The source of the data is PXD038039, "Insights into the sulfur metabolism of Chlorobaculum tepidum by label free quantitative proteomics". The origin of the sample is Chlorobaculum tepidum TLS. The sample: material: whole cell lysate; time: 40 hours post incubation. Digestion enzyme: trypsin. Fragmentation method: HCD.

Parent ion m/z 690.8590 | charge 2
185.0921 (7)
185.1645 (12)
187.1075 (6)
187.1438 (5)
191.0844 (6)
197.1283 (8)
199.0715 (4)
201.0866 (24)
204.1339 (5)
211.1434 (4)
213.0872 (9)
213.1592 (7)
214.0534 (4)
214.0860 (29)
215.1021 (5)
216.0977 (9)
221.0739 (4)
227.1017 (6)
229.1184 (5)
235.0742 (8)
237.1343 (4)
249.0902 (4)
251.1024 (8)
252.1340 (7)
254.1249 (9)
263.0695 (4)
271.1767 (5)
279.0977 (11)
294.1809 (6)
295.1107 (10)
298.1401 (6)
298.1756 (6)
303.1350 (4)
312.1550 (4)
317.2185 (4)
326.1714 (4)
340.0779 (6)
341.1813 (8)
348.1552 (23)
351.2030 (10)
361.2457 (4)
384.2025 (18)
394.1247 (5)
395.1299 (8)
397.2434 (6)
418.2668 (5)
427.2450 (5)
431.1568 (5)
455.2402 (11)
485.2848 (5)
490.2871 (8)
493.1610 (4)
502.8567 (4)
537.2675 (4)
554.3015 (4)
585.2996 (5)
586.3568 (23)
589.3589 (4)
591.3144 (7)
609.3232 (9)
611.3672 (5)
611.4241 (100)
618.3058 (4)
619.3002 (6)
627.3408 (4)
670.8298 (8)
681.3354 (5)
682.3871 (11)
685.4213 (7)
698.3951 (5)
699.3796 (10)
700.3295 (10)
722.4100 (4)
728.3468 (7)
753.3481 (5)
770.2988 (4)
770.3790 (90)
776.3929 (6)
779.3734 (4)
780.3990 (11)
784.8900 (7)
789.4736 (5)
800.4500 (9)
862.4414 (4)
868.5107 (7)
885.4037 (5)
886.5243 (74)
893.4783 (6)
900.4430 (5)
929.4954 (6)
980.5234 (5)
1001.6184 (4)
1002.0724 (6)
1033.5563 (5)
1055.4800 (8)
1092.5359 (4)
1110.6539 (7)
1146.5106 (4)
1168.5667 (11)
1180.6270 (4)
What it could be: {"AEFM(+15.99)PSLVETLK": "99%"}
Modifications: oxidation on M4
Elemental formula: C62H101N13O20S
Mass error: +2.0 ppm
Share of listed intensity explained: 17%
Backbone bonds with an ion: 7 of 11
From protein: Heterodisulfide reductase, putative (CT0868, Q8KE24)
Residues: 194-205
Taxon: Chlorobaculum tepidum
Measured neutral mass: 1379.703 Da
Order not fixed by the main ion series: A1-E2, S6-L7, T10-K12
Peak assignments:
201.0866  b2
348.1552  b3
361.2457  y3
490.2871  y4
589.3589  y5
789.4736  y7
868.5107  y8-H2O
886.5243  y8
1033.5563  y9
1180.6270  y10